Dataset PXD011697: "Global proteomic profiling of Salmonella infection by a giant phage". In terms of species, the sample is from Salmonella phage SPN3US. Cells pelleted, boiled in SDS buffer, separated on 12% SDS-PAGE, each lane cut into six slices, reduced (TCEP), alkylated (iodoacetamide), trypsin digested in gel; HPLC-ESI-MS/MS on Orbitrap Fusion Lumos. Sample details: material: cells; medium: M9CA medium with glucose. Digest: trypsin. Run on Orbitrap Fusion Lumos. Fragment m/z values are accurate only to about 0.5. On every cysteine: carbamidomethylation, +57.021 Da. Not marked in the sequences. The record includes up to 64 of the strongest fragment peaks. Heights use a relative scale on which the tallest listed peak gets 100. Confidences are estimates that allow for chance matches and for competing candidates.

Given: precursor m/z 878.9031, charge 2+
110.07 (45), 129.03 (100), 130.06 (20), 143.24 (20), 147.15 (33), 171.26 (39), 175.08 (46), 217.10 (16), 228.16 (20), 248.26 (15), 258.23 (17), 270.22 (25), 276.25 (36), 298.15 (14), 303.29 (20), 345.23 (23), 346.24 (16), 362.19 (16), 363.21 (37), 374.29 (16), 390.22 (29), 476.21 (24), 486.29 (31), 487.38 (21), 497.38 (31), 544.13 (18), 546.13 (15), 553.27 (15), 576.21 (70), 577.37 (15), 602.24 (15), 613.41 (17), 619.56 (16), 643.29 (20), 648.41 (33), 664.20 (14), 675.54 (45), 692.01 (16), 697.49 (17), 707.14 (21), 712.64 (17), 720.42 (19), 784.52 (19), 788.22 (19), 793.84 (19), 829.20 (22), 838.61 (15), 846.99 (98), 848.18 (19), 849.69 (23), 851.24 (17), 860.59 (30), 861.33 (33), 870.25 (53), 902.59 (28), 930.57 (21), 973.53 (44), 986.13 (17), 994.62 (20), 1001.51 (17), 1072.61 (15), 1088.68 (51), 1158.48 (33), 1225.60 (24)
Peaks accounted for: 175.08 (y(1)), 303.29 (y(2)), 707.14 (y(5)), 994.62 (y(7)), 276.25 (b(2)), 363.21 (b(3)), 258.23 (b(2)-H2O), 345.23 (b(3)-H2O), 248.26 (a(2)), 664.20 (a(6)), 870.25 (parent-H2O++)
Matches:
1) KFSEEAATWM(+15.99)QEQR (prob. 0.99)
Monoisotopic mass: 1755.7886 Da
Precursor error: +1.7 ppm
Matched intensity: 17%
Observed mass: 1755.792 Da